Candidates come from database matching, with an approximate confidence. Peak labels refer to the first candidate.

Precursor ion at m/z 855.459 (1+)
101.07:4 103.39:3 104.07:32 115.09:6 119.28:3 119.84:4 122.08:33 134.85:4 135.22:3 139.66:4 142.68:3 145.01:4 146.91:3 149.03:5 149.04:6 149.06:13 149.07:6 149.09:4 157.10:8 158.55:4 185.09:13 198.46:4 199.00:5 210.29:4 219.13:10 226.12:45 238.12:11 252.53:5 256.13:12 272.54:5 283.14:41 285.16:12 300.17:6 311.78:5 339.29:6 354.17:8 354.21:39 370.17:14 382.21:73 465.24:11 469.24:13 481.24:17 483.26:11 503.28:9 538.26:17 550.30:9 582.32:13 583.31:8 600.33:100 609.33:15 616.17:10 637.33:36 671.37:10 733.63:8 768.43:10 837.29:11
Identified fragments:
y2 +TV	219.13
y5 +QGV	503.28
y6 +P	600.33
y7 +A	671.37
y8 +P	768.43
b2 +SP	185.09
b3 +A	256.13
b5 +PQ	481.24
b6 +G	538.26
b7 +V	637.33
y6-H2O	582.32
y6-NH3	583.31
a2	157.10
a7	609.33
int. PQG	283.14
int. QGV	285.16
int. APQG	354.17
int. PQGV	382.21
int. PQGVT	483.26
immonium Q	101.07
Ranked matches: {"SPAPQGVTV": "confident"}
PTMs: none | Formula: C37H62N10O13 | Matched intensity: 55% | Backbone bonds with an ion: 7 of 8 | Measured neutral mass: 854.452 Da | Residues the ladder does not order: T8-V9

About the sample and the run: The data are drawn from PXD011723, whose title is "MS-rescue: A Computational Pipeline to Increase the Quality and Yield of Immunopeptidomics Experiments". Organism(s): Homo sapiens. No protease was added before measurement. These spectra were measured on Orbitrap Fusion Lumos.